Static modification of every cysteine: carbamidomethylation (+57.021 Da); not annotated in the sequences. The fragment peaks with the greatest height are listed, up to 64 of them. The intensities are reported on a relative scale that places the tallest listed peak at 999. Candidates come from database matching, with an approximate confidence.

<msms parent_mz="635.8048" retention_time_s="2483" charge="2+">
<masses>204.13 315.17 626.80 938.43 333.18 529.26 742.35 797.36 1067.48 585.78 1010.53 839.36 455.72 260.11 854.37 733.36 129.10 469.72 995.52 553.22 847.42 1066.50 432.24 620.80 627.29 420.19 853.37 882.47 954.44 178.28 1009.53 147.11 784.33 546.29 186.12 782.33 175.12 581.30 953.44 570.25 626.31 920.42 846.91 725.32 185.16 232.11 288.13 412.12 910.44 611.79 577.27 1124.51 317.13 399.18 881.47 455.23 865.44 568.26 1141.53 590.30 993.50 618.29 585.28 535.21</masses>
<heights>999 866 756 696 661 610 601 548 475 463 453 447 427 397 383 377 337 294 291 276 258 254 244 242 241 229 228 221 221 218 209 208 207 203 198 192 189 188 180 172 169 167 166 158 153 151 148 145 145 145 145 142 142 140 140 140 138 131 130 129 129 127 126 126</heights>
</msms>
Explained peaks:
* 147.11 = y1 +K
* 204.13 = y2 +G
* 333.18 = y3 +E
* 938.43 = b11
* 469.72 = b11 2+
* 1067.48 = b12 +E
* 129.10 = y1-H2O
* 186.12 = y2-H2O
* 315.17 = y3-H2O
* 920.42 = b11-H2O
* 910.44 = a11
* 626.80 = prec-H2O 2+
* 627.29 = prec-NH3 2+
Possible sequences:
#1 SHAGGSSSGLPEGK (about even)
#2 SHAGGSSSGPLEGK (less likely)
The peaks leave doubt about the order of one residue pair.

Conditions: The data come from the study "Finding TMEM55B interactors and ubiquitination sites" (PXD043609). The sample originates from Homo sapiens. Sample details: strain: U2OS; material: cells; genotype: overexpression of TMEM55B-GFP; extract: GFP immunoprecipitation, gel bands. The peptides come from proteins digested with trypsin. Instrument and fragmentation method: Orbitrap Fusion Lumos, HCD.